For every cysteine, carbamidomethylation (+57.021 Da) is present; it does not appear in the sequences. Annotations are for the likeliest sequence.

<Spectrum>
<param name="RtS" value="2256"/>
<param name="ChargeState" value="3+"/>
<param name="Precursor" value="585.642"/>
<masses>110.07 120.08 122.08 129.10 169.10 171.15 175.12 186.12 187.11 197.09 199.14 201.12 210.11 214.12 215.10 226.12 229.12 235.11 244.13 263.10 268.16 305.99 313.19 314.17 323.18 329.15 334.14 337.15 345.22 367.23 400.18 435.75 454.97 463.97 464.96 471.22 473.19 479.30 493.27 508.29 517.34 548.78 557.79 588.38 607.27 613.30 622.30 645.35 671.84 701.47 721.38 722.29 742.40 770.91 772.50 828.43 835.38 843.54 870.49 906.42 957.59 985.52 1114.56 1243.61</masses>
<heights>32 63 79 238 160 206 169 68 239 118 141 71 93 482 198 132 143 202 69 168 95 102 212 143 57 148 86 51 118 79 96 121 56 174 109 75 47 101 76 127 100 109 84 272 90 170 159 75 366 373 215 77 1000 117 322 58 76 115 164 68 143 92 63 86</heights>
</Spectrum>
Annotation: {"175.12": "y1", "345.22": "y3", "508.29": "y4", "645.35": "y5", "323.18": "y5 2+", "742.40": "y6", "870.49": "y7", "435.75": "y7 2+", "985.52": "y8", "493.27": "y8 2+", "1114.56": "y9", "557.79": "y9 2+", "1243.61": "y10", "622.30": "y10 2+", "671.84": "y11 2+", "721.38": "y12 2+", "770.91": "y13 2+", "828.43": "y14 2+", "215.10": "b2", "314.17": "b3", "548.78": "y9-H2O 2+", "613.30": "y10-H2O 2+", "197.09": "b2-H2O", "187.11": "a2", "171.15": "internal VV-CO", "199.14": "internal VV", "201.12": "internal VE-CO", "229.12": "internal VE", "244.13": "internal DK", "473.19": "internal VEED", "110.07": "H immonium"}
Peptide call: VN[Deamidated]VVVEEDKPHYGLR (0.70) or VNVVVEEDKPHYGLR at M+1 (0.25)
Source protein: Cancer/testis antigen 55 (CT55, Q8WUE5); Position in protein: 76-90

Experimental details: Sample: Homo sapiens. The protease here was trypsin. How were the ions fragmented? By HCD.